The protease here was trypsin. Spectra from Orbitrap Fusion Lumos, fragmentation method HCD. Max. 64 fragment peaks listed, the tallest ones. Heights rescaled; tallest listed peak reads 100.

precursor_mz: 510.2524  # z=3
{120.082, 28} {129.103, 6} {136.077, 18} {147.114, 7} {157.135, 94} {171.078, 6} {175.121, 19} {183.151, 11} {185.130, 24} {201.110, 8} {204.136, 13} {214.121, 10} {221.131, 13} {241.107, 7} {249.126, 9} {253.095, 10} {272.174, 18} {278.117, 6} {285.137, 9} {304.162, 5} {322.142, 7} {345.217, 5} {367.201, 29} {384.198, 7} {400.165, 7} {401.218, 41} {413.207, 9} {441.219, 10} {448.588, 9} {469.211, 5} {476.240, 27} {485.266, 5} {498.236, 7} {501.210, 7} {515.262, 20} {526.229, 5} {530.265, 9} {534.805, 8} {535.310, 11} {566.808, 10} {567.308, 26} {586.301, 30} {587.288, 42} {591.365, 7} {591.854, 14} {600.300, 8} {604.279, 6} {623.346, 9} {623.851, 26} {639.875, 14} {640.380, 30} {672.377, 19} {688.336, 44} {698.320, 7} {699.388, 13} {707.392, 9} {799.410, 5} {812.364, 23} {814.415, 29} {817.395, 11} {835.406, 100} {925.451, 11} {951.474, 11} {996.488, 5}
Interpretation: ESLTFHDIANPER [0.90]
Error: +2.4 ppm | Share of listed intensity explained: 30% | Precursor neutral mass: 1527.735 Da | Order not shown by the fragments: E1-L3, T4-F5
Annotation:
120.082: F immonium
175.121: y1
201.110: y3^2
249.126: y4-18^2
285.137: y5-17^2
304.162: y2
400.165: internal FHD
401.218: y3
413.207: b4-18
476.240: y8^2
498.236: y4-17
515.262: y4
586.301: y5
600.300: y10^2
699.388: y6
812.364: b7-18
814.415: y7
925.451: b8-18
951.474: y8
996.488: b9-18
Probably mixed in: AIFTGYYGK (2+, m/z 510.27): y1 147.114, b2 185.130, y2 204.136, y3 367.201, y4 530.265, y5 587.288, y6 688.336, y7 835.406